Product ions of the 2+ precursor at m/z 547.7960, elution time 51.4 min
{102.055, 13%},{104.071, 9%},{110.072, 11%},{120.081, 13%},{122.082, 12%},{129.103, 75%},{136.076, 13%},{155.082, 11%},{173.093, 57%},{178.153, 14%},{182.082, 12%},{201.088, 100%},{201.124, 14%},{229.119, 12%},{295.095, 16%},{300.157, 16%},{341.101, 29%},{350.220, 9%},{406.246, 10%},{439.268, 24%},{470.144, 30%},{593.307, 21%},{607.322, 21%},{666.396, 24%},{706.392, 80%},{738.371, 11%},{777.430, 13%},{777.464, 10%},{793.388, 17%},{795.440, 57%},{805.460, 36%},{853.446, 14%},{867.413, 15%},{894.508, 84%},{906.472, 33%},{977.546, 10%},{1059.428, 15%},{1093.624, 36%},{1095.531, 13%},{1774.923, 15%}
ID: AEVEQVHLVA
Chance of being right: 0.99
Modified residues: none; Molecular formula: C48H79N13O16; Matched intensity: 47%; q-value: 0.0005; Protein: Putative uncharacterized protein FLJ31958 (Q96MT0); Protein positions: 41-50; Stretches of unproven order: A1-E2, Q5-V6, V9-A10
Annotation: b2 (201.09); y8 (894.51); a2 (173.09); y7 (795.44); b8 (906.47); y4 (439.27); y6 (666.40); b7 (793.39); b3 (300.16); internal EV-CO (201.12); y7-H2O (777.43); immonium E (102.06); internal EV (229.12); immonium H (110.07); internal VHL (350.22)

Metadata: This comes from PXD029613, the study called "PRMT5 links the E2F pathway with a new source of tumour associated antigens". Species of origin: Homo sapiens. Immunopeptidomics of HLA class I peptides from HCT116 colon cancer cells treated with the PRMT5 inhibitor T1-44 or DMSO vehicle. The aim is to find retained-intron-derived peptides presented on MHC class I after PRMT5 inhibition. Digestion protocol: none (no protease). Recorded on Orbitrap Fusion Lumos.